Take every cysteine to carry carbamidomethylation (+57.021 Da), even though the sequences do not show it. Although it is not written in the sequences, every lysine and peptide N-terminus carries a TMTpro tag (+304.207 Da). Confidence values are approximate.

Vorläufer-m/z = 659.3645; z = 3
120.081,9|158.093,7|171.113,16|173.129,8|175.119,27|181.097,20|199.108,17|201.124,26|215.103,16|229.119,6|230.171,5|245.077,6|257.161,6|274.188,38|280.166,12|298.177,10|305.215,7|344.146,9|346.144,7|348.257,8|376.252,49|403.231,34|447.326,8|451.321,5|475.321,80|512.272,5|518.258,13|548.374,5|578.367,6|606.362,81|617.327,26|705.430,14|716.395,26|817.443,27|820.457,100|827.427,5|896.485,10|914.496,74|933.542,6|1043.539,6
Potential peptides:
1. AVMVDLEPTVVDEVR (99%)
Modifications: only the fixed ones; Formula: C80[13C]7H147N19[15N]2O28S; Mass error: +4.9 ppm; Intensity explained: 97%; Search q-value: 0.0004; Neutral mass: 1975.072 Da; Residues the ladder does not order: none
Ion assignments: 175.119 -> y1; 274.188 -> y2; 403.231 -> y3; 518.258 -> y4; 617.327 -> y5; 716.395 -> y6; 817.443 -> y7; 914.496 -> y8; 1043.539 -> y9; 376.252 -> b1; 475.321 -> b2; 606.362 -> b3; 705.430 -> b4; 820.457 -> b5; 933.542 -> b6; 158.093 -> y1-17; 257.161 -> y2-17; 896.485 -> y8-18; 348.257 -> a1; 447.326 -> a2; 578.367 -> a3; 171.113 -> internal PT-28; 173.129 -> internal TV-28; 181.097 -> internal PT-18; 199.108 -> internal PT; 201.124 -> internal TV; 215.103 -> internal VD; 229.119 -> internal DL; 245.077 -> internal DE; 280.166 -> internal PTV-18; 298.177 -> internal PTV; 344.146 -> internal VDE; 346.144 -> internal MVD; 512.272 -> internal PTVVD; 305.215 -> cleaved tag

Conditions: This sample is of Rattus norvegicus origin. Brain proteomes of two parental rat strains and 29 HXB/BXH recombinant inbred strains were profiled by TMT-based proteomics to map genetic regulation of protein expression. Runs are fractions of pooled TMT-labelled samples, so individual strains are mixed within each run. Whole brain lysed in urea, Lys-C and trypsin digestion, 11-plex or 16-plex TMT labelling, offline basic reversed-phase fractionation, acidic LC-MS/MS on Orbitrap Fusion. Conditions of this sample: material: whole brain. The protease here was trypsin. MS instrument: Orbitrap Fusion | fragmentation: HCD.